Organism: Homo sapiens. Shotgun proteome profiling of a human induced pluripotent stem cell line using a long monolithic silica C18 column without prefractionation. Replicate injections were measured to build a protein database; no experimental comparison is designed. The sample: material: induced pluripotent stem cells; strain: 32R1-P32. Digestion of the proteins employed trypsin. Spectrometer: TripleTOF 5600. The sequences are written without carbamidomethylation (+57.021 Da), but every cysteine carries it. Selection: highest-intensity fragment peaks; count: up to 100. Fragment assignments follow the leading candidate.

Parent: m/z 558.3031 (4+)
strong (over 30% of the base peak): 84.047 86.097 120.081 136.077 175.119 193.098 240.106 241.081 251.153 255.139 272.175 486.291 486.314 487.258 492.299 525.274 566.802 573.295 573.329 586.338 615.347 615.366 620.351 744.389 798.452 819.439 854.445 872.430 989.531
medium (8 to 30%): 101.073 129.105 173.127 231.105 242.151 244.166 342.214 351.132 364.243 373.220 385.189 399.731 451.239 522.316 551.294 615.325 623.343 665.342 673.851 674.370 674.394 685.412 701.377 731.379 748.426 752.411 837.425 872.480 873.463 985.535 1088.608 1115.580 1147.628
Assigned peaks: 175.119 is y(1) | 272.175 is y(2) | 615.347 is y(5) | 744.389 is y(6) | 872.430 is y(7) | 985.535 is y(8) | 251.153 is b(2) | 492.299 is b(4) | 620.351 is b(5) | 566.802 is b(9) 2+ | 623.343 is b(10) 2+ | 854.445 is y(7)-H2O | 731.379 is b(6)-NH3 | 1115.580 is b(9)-NH3 | 86.097 is immonium L/I | 101.073 is immonium Q
Peptide call: IHLQQQQQQLLQEETLPR (confidence 99%)
PTMs: none
Formula: C96H160N30O31
Theoretical neutral mass: 2229.1866 Da
Mass error: -1.5 ppm
Share of listed intensity explained: 29%
Cleavages seen: 10 of 17
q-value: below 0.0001
Protein match: LIM domain-containing protein 1 (LIMD1, Q9UGP4)
Species: Homo sapiens
Observed mass: 2229.183 Da